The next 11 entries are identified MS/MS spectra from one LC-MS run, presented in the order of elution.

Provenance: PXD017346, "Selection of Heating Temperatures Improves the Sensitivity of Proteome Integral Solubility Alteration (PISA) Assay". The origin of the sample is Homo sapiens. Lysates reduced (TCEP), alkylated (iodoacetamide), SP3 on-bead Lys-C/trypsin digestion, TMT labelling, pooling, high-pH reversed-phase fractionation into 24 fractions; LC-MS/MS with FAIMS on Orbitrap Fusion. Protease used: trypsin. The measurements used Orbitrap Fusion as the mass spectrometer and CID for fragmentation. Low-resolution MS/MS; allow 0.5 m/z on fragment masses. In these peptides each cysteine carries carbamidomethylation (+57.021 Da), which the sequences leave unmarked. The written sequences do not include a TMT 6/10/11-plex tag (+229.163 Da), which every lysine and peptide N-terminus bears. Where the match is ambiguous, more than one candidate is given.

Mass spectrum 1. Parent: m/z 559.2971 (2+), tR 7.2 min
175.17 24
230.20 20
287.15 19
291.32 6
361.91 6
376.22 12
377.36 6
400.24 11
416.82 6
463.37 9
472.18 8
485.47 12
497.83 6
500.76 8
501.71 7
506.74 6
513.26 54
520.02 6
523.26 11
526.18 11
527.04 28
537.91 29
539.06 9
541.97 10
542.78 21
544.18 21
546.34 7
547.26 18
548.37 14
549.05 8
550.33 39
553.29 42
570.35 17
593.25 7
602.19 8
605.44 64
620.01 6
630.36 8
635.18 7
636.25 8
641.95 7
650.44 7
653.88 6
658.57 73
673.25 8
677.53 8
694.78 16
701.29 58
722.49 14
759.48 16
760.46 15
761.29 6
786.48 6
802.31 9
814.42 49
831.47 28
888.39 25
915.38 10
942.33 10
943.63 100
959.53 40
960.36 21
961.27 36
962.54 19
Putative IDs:
- GPEGMLER (prob. 98%)
Theoretical neutral mass: 1116.5800 Da; Protein's organism: Homo sapiens; Measured neutral mass: 1116.580 Da; Stretches of unproven order: P2-E3
Fragment matches:
  175.17 y1
  287.15 b1
  400.24 y3-17
  485.47 a3
  513.26 b3
  550.33 precursor-18^2+
  570.35 b4
  605.44 y5
  701.29 b5
  786.48 a6
  814.42 b6
  831.47 y7
  943.63 b7

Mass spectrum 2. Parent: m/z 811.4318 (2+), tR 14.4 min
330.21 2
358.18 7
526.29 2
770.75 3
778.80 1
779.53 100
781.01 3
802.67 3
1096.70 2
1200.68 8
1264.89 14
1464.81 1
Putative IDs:
- QPAPM(ox)STVLYNR (prob. 90%)
Theoretical neutral mass: 1620.8497 Da; Protein's organism: Homo sapiens; Measured neutral mass: 1620.849 Da; Stretches of unproven order: P2-A3, P4-M5, S6-R12
Fragment matches:
  358.18 b1
  770.75 b5
  802.67 precursor-18^2+
  1096.70 y9
  1264.89 y11

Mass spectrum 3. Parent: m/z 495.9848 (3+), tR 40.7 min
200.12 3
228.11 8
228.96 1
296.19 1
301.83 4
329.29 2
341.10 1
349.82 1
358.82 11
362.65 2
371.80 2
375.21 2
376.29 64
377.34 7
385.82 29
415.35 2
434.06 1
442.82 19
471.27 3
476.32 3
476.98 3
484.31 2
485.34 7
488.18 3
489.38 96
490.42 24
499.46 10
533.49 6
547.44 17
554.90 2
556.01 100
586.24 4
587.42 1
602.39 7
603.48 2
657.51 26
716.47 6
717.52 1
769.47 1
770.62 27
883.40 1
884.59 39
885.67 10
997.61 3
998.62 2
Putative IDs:
- LQDAINILK (prob. 99%)
Theoretical neutral mass: 1484.9332 Da; Protein's organism: Homo sapiens; Measured neutral mass: 1484.933 Da; Stretches of unproven order: L1-D3
Fragment matches:
  301.83 y3^2+
  329.29 b4^2+
  358.82 y4^2+
  376.29 y1
  377.34 y1 isotope
  385.82 b5^2+
  415.35 y5^2+
  442.82 b6^2+
  489.38 y2
  490.42 y2 isotope
  499.46 b7^2+ or y7-18^2+
  556.01 b8^2+
  586.24 b3
  587.42 b3 isotope
  602.39 y3
  603.48 y3 isotope
  657.51 b4
  716.47 y4
  717.52 y4 isotope
  770.62 b5
  884.59 b6
  885.67 b6 isotope
  997.61 b7
  998.62 b7 isotope

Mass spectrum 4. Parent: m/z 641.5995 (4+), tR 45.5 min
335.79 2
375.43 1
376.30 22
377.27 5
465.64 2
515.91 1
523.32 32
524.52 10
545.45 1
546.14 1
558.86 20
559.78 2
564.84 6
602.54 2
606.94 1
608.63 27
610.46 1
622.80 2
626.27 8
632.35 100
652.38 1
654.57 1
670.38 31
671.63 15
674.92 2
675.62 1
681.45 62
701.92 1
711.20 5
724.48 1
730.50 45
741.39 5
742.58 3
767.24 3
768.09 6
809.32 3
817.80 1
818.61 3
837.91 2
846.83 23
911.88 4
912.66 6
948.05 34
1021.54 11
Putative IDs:
- IGPQHQAGSDSLLTGMAFFK (prob. 99%)
Theoretical neutral mass: 2562.3670 Da; Protein's organism: Homo sapiens; Measured neutral mass: 2562.369 Da; Stretches of unproven order: I1-L12, T14-G15
Fragment matches:
  335.79 y3^2+
  376.30 y1
  377.27 y1 isotope
  523.32 y2
  670.38 y3
  711.20 b12^2+
  741.39 y4
  742.58 y4 isotope
  767.24 b13^2+
  846.83 b15^2+
  911.88 b16^2+

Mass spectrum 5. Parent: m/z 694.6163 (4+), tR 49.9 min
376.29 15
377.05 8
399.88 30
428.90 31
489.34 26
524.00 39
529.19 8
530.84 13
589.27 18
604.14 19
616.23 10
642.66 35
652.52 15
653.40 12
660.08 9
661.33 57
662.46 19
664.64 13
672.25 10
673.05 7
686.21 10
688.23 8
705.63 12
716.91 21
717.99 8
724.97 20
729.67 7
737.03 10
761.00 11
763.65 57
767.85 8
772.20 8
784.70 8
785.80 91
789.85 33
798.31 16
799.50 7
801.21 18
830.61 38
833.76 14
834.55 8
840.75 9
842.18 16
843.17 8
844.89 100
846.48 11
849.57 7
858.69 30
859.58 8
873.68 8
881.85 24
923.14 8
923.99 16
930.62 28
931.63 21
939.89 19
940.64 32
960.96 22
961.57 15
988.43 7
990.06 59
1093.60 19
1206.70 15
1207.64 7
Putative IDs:
- MLDVLEYIHENEYVHGDIK (prob. 99%)
Theoretical neutral mass: 2774.4355 Da; Protein's organism: Homo sapiens; Measured neutral mass: 2774.436 Da; Stretches of unproven order: M1-D3, N11-E12
Fragment matches:
  376.29 y1
  399.88 y5^2+
  489.34 y2
  524.00 y11^3+
  530.84 y7^2+
  589.27 b3
  616.23 y13^3+
  652.52 y9^2+
  661.33 y4
  662.46 y4 isotope
  672.25 b9^2+
  688.23 b4
  716.91 y10^2+
  724.97 b16^3+
  729.67 y16^3+
  737.03 b10^2+
  785.80 y11^2+
  798.31 y5
  799.50 y5 isotope
  842.18 y12^2+
  849.57 b12-18^2+
  858.69 b12^2+
  930.62 b6
  931.63 b6 isotope
  939.89 b13^2+
  988.43 y14^2+
  1093.60 b7
  1206.70 b8
  1207.64 b8 isotope

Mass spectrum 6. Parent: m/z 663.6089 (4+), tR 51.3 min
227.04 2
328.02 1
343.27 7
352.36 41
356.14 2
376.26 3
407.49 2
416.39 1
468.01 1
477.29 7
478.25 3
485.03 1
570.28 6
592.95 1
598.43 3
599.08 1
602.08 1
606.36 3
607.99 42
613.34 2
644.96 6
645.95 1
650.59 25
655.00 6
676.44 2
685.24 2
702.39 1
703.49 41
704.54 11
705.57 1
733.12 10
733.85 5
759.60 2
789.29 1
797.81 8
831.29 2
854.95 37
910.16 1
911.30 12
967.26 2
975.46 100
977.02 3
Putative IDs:
- NLPEDAIHTMIENLQPETK (prob. 90%)
Theoretical neutral mass: 2650.4042 Da; Protein's organism: Homo sapiens; Measured neutral mass: 2650.406 Da; Stretches of unproven order: N1-M10, N13-L14
Fragment matches:
  352.36 y4^2+
  376.26 y1
  477.29 y2
  478.25 y2 isotope
  606.36 y3
  676.44 b10^2+
  703.49 y4
  704.54 y4 isotope
  733.12 b11^2+
  797.81 b12^2+
  911.30 b14^2+
  975.46 b15^2+

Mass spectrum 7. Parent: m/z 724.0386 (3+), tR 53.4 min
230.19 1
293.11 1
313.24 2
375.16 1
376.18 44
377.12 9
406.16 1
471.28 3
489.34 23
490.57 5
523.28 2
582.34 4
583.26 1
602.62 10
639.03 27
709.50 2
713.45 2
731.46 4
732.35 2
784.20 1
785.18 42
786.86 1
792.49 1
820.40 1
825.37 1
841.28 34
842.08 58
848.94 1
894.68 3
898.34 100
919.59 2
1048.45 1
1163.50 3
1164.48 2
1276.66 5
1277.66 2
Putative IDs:
- CEGDEVEDLYELLK (prob. 99%)
Theoretical neutral mass: 2169.0917 Da; Protein's organism: Homo sapiens; Measured neutral mass: 2169.094 Da; Stretches of unproven order: C1-E5, Y10-E11
Fragment matches:
  376.18 y1
  377.12 y1 isotope
  471.28 y2-18
  489.34 y2
  582.34 b8^2+
  602.62 y3
  639.03 b9^2+
  785.18 b11^2+
  820.40 b5
  841.28 b12^2+
  894.68 y5
  898.34 b13^2+
  919.59 b6
  1048.45 b7
  1163.50 b8
  1164.48 b8 isotope
  1276.66 b9
  1277.66 b9 isotope

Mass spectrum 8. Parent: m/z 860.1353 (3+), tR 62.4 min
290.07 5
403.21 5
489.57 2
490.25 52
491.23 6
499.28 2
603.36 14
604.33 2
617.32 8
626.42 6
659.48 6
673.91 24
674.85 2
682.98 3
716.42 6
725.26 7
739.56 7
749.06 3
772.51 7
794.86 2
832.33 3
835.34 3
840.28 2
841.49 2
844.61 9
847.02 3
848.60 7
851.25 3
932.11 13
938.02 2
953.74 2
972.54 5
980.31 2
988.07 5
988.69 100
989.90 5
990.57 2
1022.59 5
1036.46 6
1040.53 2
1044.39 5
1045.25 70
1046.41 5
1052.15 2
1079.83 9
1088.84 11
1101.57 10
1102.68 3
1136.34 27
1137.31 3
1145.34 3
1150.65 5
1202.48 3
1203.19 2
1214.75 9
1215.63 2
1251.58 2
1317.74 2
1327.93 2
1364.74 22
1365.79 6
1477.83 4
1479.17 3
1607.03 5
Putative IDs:
- ENSVLSYQTILEQQILSIDR (prob. 99%)
Theoretical neutral mass: 2577.3853 Da; Protein's organism: Homo sapiens; Measured neutral mass: 2577.384 Da; Stretches of unproven order: E1-V4, S6-Y7, D19-R20
Fragment matches:
  290.07 y2
  403.21 y3
  490.25 y4
  491.23 y4 isotope
  603.36 y5
  604.33 y5 isotope
  659.48 b4
  673.91 b10-18^2+
  682.98 b10^2+
  716.42 y6
  739.56 b11^2+
  772.51 b5
  841.49 b6-18
  844.61 y7
  932.11 b14^2+
  972.54 y8
  988.69 b15^2+
  1022.59 b7
  1045.25 b16^2+
  1079.83 b17-18^2+
  1088.84 b17^2+
  1101.57 y9
  1102.68 y9 isotope
  1136.34 b18-18^2+
  1145.34 b18^2+
  1150.65 b8
  1214.75 y10
  1215.63 y10 isotope
  1251.58 b9
  1364.74 b10
  1365.79 b10 isotope
  1477.83 b11

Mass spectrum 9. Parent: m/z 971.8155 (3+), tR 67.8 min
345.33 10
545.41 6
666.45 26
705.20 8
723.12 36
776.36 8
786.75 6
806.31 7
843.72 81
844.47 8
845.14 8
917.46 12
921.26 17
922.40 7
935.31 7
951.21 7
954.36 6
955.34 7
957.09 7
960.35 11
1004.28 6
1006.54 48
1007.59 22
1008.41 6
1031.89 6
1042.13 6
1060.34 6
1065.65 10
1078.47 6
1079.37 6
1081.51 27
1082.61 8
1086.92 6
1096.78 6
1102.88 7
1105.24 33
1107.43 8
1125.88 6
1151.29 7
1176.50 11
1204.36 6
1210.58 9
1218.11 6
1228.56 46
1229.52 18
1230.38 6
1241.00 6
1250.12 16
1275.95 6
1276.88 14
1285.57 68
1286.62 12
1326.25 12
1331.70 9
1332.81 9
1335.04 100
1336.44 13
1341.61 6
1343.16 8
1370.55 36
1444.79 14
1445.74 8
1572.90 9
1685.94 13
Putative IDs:
- LQTGFTEPEVLQIFCDTCEAVAR (prob. 99%)
Theoretical neutral mass: 2912.4251 Da; Protein's organism: Homo sapiens; Measured neutral mass: 2912.425 Da; Stretches of unproven order: L1-F5, T6-E7, P8-V10, E19-A20
Fragment matches:
  345.33 y3
  545.41 y5
  666.45 b10^2+
  705.20 y6
  723.12 b11^2+
  776.36 b5
  806.31 y7
  843.72 b13^2+
  917.46 b14^2+
  921.26 y8
  922.40 y8 isotope
  954.36 y16^2+
  1006.54 b7
  1007.59 b7 isotope
  1081.51 y9
  1082.61 y9 isotope
  1105.24 b17^2+
  1210.58 y10-18
  1228.56 y10
  1229.52 y10 isotope
  1331.70 b10
  1332.81 b10 isotope
  1335.04 b21^2+
  1341.61 y11
  1370.55 b22^2+
  1444.79 b11
  1445.74 b11 isotope
  1572.90 b12
  1685.94 b13

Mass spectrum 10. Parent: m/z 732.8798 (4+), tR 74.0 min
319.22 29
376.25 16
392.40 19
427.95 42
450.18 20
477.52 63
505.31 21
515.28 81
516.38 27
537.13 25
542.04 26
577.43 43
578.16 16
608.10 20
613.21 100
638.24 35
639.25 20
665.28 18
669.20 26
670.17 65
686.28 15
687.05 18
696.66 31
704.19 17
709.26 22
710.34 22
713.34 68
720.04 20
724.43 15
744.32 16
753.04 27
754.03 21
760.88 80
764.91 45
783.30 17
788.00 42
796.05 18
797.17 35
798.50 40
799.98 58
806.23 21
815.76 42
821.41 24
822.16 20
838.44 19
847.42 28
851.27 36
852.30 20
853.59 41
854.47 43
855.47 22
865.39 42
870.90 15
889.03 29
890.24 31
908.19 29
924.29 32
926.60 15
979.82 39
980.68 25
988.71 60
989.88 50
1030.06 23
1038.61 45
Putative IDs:
- SVVPGGGAVEAALSIYLENYATSMGSR (prob. 99%)
Theoretical neutral mass: 2927.4902 Da; Protein's organism: Homo sapiens; Measured neutral mass: 2927.490 Da; Stretches of unproven order: S1-V3, P4-G7, A11-S14, I15-Y16, L17-Y20, G25-R27
Fragment matches:
  319.22 y3
  450.18 y4
  515.28 b3
  516.38 b3 isotope
  537.13 y5
  638.24 y6
  669.20 b5 or b13^2+
  709.26 y7
  713.34 b14^2+
  753.04 y13^2+
  783.30 b7
  851.27 b16^2+
  854.47 b8
  855.47 b8 isotope
  924.29 y17^2+
  988.71 y18^2+

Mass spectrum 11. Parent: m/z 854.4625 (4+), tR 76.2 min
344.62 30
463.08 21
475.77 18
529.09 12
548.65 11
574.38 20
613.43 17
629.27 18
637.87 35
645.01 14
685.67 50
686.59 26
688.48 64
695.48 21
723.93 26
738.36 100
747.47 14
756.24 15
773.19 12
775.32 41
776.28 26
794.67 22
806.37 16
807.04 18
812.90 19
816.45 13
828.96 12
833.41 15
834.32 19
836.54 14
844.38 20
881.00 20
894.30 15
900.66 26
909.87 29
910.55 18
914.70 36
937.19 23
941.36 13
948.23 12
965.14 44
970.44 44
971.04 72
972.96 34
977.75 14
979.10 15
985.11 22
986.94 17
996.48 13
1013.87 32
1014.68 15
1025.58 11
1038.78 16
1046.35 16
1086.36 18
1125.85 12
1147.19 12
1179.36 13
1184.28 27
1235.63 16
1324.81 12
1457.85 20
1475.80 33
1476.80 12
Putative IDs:
- LEDILMDDTLSPVGVTDPLLSSVSPGASK (prob. 90%)
Theoretical neutral mass: 3413.8257 Da; Protein's organism: Homo sapiens; Measured neutral mass: 3413.821 Da; Stretches of unproven order: L1-S11, P12-G14, D17-P18, S21-V23, P25-A27, S28-K29
Fragment matches:
  463.08 y2
  574.38 y4-17
  637.87 y11^2+
  688.48 y5
  738.36 b11^2+
  775.32 y6
  776.28 y6 isotope
  794.67 y14^2+
  844.38 y15^2+
  914.70 b15^2+
  965.14 b16^2+
  971.04 y18^2+
  1013.87 y19^2+ or b17-18^2+
  1184.28 b20^2+
  1475.80 b11